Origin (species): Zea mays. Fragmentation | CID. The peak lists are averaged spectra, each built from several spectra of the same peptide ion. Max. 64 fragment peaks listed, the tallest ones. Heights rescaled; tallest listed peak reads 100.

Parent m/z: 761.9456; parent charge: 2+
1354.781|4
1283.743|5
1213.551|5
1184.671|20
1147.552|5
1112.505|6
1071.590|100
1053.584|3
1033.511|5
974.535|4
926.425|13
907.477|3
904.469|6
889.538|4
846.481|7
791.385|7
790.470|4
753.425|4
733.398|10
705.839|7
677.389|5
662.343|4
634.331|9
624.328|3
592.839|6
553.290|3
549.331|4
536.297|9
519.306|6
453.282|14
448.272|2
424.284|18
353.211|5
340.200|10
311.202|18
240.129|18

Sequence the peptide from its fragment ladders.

Neutral mass 1521.877 Da (precursor m/z 761.9456, 2+).

y-ion series, C-terminus onward, starting at 19.018 (water plus a proton):
y? 448.272: +429.254 = residues not identified by this step
y? 519.306: +71.034 = A
y? 634.331: +115.025 = D
y? 733.398: +99.067 = V
y? 846.481: +113.083 = L/I
y? 974.535: +128.054 = Q
y? 1071.590: +97.055 = P
y? 1184.671: +113.081 = L/I
y? 1283.743: +99.072 = V
y? 1354.781: +71.038 = A
Difference between MH+ and the last y ion: 168.10 = a gap (could be A + P, in either order)

For the b series, read from the N-terminus and start from a proton (1.007):
b? 240.129: +239.122 = residues not identified by this step
b? 549.331: +309.202 = residues not identified by this step
b? 677.389: +128.058 = Q
b? 790.470: +113.081 = L/I
b? 889.538: +99.068 = V

The steps fix [168.10 Da]AVLPQLVDA[429.254 Da], where a mass stands for residues that they leave open. Leu and Ile weigh the same, so both are written L.

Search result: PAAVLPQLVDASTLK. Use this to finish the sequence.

168.10 Da is PA, whose residues add up to 168.090.
429.254 Da is STLK, whose residues add up to 429.259.
The whole peptide comes to 1521.877 Da, against 1521.877 measured.

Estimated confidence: 99%
Matched peaks: 240.129 b3, 448.272 y4, 519.306 y5, 536.297 y10^2, 549.331 b6, 553.290 internal PQLVD, 592.839 y11^2, 624.328 internal PQLVDA, 634.331 y6, 677.389 b7, 733.398 y7, 753.425 precursor-NH3^2, 790.470 b8, 846.481 y8, 889.538 b9, 974.535 y9, 1053.584 y10-H2O, 1071.590 y10, 1184.671 y11, 1283.743 y12, 1354.781 y13